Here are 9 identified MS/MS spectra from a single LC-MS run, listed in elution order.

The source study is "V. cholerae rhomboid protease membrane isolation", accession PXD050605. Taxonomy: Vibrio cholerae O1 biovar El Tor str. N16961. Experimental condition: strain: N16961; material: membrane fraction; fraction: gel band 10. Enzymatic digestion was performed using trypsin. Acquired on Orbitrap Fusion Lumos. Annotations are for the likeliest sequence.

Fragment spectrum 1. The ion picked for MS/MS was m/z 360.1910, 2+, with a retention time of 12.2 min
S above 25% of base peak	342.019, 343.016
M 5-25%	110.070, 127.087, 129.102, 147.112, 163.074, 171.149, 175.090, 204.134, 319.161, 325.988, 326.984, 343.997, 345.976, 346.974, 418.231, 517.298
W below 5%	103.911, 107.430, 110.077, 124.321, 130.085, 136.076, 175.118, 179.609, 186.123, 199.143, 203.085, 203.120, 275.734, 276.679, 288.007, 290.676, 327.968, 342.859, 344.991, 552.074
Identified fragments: y1 +K = 147.112, y2 +G = 204.134, y3 +D = 319.161, y4 +V = 418.231, y5 +V = 517.298, b2 +AM = 203.085, y1-H2O = 129.102, y1-NH3 = 130.085, y2-H2O = 186.123, a2 = 175.090
Potential peptides:
* AMVVDGK (almost certain, 99%)
Chemical formula: C30H54N8O10S | Mass error: -1.3 ppm | Share of listed intensity explained: 24% | Protein match: Dihydrolipoyllysine-residue succinyltransferase component of 2-oxoglutarate dehydrogenase complex (VC_2086, Q9KQB4) | Measured neutral mass: 718.367 Da | Order not fixed by the main ion series: A1-M2

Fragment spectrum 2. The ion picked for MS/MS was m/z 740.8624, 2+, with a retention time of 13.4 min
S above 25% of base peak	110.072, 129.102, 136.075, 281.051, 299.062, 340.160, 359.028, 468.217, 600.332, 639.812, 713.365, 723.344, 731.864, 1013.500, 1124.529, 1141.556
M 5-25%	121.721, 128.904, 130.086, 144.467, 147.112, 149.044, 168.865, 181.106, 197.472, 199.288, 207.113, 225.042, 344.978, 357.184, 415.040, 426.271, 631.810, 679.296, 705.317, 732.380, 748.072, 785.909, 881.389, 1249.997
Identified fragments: y1 +K = 147.112, y5 = 600.332, y8 +FEH = 1013.500, y9 +Q = 1141.556, y10^2 +H = 639.812, b3 +TTH = 340.160, b4 +Q = 468.217, b7 +FEH = 881.389, y1-H2O = 129.102, y1-NH3 = 130.086, y9-NH3 = 1124.529, Imm-H = 110.072
Potential peptides:
* TTHQFEHPLNEK (highly likely, 90%)
Chemical formula: C65H97N19O21 | Mass error: -0.3 ppm | Share of listed intensity explained: 41% | Protein match: Cell division protein ZapD (zapD, Q9KPE2) | Measured neutral mass: 1479.710 Da | Order not fixed by the main ion series: F5-H7, P8-E11

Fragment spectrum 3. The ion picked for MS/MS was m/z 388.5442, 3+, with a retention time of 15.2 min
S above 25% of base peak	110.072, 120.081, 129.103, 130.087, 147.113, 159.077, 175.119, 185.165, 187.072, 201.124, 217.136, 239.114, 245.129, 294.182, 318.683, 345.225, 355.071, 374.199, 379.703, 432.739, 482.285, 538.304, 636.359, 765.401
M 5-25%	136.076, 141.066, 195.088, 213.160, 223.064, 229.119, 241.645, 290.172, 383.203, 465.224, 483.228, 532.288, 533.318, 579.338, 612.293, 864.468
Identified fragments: y1 +R = 175.119, y3 +GI = 345.225, y4 +H = 482.285, y4^2 = 241.645, y5 +P = 579.338, y5^2 = 290.172, y6 +G = 636.359, y6^2 = 318.683, y7 +E = 765.401, y7^2 = 383.203, y8 +V = 864.468, y8^2 = 432.739, b2 +DA = 187.072, y7-H2O^2 = 374.199, a2 = 159.077, IV-CO internal = 185.165, HG internal = 195.088, VE-CO internal = 201.124, IV internal = 213.160, VE internal = 229.119, Imm-H = 110.072
Potential peptides:
* DAIVEGPHGIR (almost certain, 99%)
Chemical formula: C50H82N16O16 | Mass error: +1.1 ppm | Share of listed intensity explained: 58% | Protein match: MinD-related protein (VC_2067, Q9KQD3) | Measured neutral mass: 1162.611 Da | Order not fixed by the main ion series: D1-A2, G9-I10

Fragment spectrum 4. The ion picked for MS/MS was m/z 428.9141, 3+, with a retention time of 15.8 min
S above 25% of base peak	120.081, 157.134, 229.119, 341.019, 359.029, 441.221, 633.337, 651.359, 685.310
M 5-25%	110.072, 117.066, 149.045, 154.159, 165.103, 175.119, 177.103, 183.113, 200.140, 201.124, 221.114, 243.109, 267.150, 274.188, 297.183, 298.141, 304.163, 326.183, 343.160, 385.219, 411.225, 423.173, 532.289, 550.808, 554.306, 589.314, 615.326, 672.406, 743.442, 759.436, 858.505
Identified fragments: y1 +R = 175.119, y2 +V = 274.188, y6 = 759.436, y7 +V = 858.505, y9^2 +NQ = 550.808, b7^2 = 385.219, a2 = 157.134
Potential peptides:
* AINQVDKLEVR (highly likely, 90%)
Chemical formula: C55H97N17O18 | Mass error: +0.6 ppm | Share of listed intensity explained: 13% | Protein match: Methyl-accepting chemotaxis protein (VC_A0663, Q9KLS8) | Measured neutral mass: 1283.720 Da | Order not fixed by the main ion series: A1-I2, N3-Q4, D6-K7, L8-E9
Apparently also in the isolation window: LRDFTPLHER/3 at m/z 428.57, with y2 = 304.163, y3 = 441.221, b4 = 532.289, y4 = 554.306, b5 = 633.337, y5 = 651.359

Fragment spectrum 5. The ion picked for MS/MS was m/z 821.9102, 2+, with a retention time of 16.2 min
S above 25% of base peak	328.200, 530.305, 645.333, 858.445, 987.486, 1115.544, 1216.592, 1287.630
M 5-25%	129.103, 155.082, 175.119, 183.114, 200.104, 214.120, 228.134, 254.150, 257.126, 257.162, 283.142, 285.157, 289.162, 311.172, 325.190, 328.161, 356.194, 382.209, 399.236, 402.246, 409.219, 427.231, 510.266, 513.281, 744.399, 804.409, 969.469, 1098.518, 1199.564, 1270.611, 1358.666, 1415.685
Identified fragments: y1 +R = 175.119, y2 +N = 289.162, y3 +L = 402.246, y4 +Q = 530.305, y5 +D = 645.333, y6 +V = 744.399, y7 +N = 858.445, y8 +E = 987.486, y9 +Q = 1115.544, y10 +T = 1216.592, y11 +A = 1287.630, y12 +A = 1358.666, y13 +G = 1415.685, b3 +AGV = 228.134, b4 +G = 285.157, b5 +A = 356.194, b6 +A = 427.231, y4-NH3 = 513.281, y8-H2O = 969.469, y9-NH3 = 1098.518, y10-NH3 = 1199.564, y11-NH3 = 1270.611, b6-H2O = 409.219, b7-H2O = 510.266, a4 = 257.162, a5 = 328.200, a6 = 399.236, GAA internal = 200.104, NV internal = 214.120
Potential peptides:
* AGVGAATQENVDQLNR (almost certain, 99%)
Chemical formula: C66H111N23O26 | Mass error: -0.7 ppm | Share of listed intensity explained: 85% | Protein match: TraF protein (VC_A0738, Q9KLK5) | Measured neutral mass: 1641.806 Da | Order not fixed by the main ion series: A1-V3

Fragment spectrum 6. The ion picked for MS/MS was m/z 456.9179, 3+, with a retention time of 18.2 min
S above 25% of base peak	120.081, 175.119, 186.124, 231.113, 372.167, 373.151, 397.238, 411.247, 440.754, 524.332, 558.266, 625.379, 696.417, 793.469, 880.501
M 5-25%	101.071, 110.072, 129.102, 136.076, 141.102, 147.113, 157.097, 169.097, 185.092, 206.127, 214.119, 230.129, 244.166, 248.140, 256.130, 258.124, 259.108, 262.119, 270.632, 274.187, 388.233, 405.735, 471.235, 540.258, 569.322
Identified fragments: y1 +R = 175.119, y2 +V = 274.187, y3 +H = 411.247, y3^2 = 206.127, y4 +I = 524.332, y5 +T = 625.379, y6 +A = 696.417, y7 +P = 793.469, y7^2 = 397.238, y8 +S = 880.501, y8^2 = 440.754, y7-H2O^2 = 388.233, b2-H2O = 258.124, b2-NH3 = 259.108, b3-H2O = 372.167, b3-NH3 = 373.151, b4-H2O = 471.235, b5-H2O = 558.266, a1 = 101.071, a2 = 248.140, PA-CO internal = 141.102, SP-CO internal = 157.097, PA internal = 169.097, SP internal = 185.092, NV-CO internal = 186.124, NV internal = 214.119, SPA internal = 256.130, FN internal = 262.119, Imm-H = 110.072, Imm-F = 120.081
Potential peptides:
* QFNVSPATIHVR (almost certain, 99%)
Chemical formula: C61H97N19O17 | Mass error: +0.6 ppm | Share of listed intensity explained: 83% | Protein match: Transcriptional regulator AsnC (VC_0071, Q9KVR8) | Measured neutral mass: 1367.732 Da | Order not fixed by the main ion series: Q1-V4

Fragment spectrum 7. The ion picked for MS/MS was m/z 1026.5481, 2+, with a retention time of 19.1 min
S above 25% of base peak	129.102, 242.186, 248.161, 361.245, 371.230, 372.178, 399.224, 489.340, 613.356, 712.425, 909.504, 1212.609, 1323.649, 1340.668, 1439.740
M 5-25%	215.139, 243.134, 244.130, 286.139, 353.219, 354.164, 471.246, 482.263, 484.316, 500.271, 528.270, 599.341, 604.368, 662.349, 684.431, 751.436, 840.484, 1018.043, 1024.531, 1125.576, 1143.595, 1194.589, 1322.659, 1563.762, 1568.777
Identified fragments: y2 +TK = 248.161, y3 +L = 361.245, y4 +K = 489.340, y5 +D = 604.368, y6 +F = 751.436, y8 +GT = 909.504, y9 +D = 1024.531, y10 +T = 1125.576, y11 +S = 1212.609, y12 +Q = 1340.668, y13 +V = 1439.740, y14 +E = 1568.777, b2 +LK = 242.186, b3 +E = 371.230, b4 +L = 484.316, b5 +E = 613.356, b6 +V = 712.425, b7 +Q = 840.484, b10 +STD = 1143.595, b14 = 1563.762, y1-H2O = 129.102, y12-H2O = 1322.659, y12-NH3 = 1323.649, b3-H2O = 353.219, a6 = 684.431, parent-NH3^2 = 1018.043, LT internal = 215.139, EL internal = 243.134, DK internal = 244.130, ELE-H2O internal = 354.164, ELE internal = 372.178, ELEV internal = 471.246, KELE internal = 500.271
Potential peptides:
* LKELEVQSTDGTFDKLTK (almost certain, 99%)
Chemical formula: C90H150N22O32 | Mass error: +1.5 ppm | Share of listed intensity explained: 89% | Protein match: Small ribosomal subunit protein uS2 (rpsB, Q9KPV2) | Measured neutral mass: 2051.082 Da | Order not fixed by the main ion series: L1-K2, G11-T12, T17-K18

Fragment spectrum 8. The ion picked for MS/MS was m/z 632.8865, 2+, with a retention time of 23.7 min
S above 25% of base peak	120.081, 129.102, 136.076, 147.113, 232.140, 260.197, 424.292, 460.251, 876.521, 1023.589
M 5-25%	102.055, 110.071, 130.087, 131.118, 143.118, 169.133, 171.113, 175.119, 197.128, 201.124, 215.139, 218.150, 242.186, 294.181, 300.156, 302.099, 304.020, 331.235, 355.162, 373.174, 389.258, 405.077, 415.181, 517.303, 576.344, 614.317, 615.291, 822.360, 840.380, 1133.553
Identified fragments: y1 +K = 147.113, y2 +L = 260.197, y3 +A = 331.235, y8 = 876.521, y9 +F = 1023.589, y10^2 +K = 576.344, b2 +LK = 242.186, b3 +F = 389.258, y1-H2O = 129.102, y1-NH3 = 130.087, LDA internal = 300.156, Imm-F = 120.081
Potential peptides:
* LKFGFLLDALK (almost certain, 99%)
Chemical formula: C63H101N13O14 | Mass error: -0.5 ppm | Share of listed intensity explained: 42% | Protein match: Aspartate--tRNA ligase (aspS, Q9KSU0) | Measured neutral mass: 1263.758 Da | Order not fixed by the main ion series: G4-D8

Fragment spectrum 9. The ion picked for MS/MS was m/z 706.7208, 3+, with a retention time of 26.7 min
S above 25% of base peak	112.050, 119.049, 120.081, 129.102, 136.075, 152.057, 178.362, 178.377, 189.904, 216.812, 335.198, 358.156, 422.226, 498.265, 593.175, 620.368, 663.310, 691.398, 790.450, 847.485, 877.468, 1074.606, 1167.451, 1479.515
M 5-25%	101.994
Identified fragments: y3 +TSK = 335.198, y4 +S = 422.226, y6 +VV = 620.368, y7 +A = 691.398, y9 +GV = 847.485, y12 +GGL = 1074.606, b2^2 +KK = 129.102
Potential peptides:
* KKDELPSVM[Oxidation]GGLGVAVVSTSK (highly likely, 90%)
Chemical formula: C91H160N24O31S | Mass error: +0.2 ppm | Share of listed intensity explained: 35% | Protein match: Small ribosomal subunit protein uS8 (rpsH, Q9KNZ8) | Measured neutral mass: 2117.141 Da | Order not fixed by the main ion series: D3-M9, G10-L12, G13-V14, T19-K21